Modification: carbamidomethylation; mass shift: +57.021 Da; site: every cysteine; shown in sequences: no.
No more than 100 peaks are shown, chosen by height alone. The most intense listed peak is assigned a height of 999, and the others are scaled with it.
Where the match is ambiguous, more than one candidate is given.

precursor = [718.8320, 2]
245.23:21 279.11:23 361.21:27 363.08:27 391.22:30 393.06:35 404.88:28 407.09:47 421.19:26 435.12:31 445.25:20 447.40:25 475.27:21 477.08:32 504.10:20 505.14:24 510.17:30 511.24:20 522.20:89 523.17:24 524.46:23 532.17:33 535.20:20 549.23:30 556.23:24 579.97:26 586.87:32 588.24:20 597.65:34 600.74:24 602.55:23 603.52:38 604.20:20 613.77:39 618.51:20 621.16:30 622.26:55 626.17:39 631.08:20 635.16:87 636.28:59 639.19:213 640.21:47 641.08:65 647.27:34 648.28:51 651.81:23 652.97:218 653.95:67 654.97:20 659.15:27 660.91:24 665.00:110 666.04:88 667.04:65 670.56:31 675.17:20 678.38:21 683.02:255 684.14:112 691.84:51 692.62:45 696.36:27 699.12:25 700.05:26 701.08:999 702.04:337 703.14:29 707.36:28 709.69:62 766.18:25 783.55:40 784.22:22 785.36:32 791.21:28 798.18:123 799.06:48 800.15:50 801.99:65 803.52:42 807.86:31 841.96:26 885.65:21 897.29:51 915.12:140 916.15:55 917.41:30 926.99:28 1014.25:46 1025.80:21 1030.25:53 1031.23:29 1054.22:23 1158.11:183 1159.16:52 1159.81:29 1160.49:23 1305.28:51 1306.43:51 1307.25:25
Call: YTSASEYLDQFI
Est. probability: 99%
Modifications: none; Formula: C66H93N13O23; Error: -0.9 ppm; Matched intensity: 26%; Bond coverage: 8 of 11; Protein: NmrA-like domain-containing protein (KP509_04G042100, A0A8T2USD5); Location: 356-367; Organism: Ceratopteris richardii; Order not fixed by the main ion series: Y1-A4
Ions assigned: 279.11 [y2], 407.09 [y3], 522.20 [y4], 635.16 [y5], 798.18 [y6], 1014.25 [y8], 510.17 [b5], 639.19 [b6], 915.12 [b8], 1030.25 [b9], 1158.11 [b10], 1305.28 [b11], 504.10 [y4-H2O], 621.16 [b6-H2O], 784.22 [b7-H2O], 897.29 [b8-H2O], 523.17 [y4 iso1], 640.21 [b6 iso1], 799.06 [y6 iso1], 916.15 [b8 iso1], 1031.23 [b9 iso1], 1159.16 [b10 iso1], 1306.43 [b11 iso1]

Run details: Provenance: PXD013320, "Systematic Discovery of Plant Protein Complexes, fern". organism=Ceratopteris richardii. The sample: run type: fraction series; material: frond extract; extract: native extract, size exclusion chromatography. Proteins were proteolysed with trypsin. Source instrument: Orbitrap Fusion. Expect fragment mass errors of up to 0.5 m/z.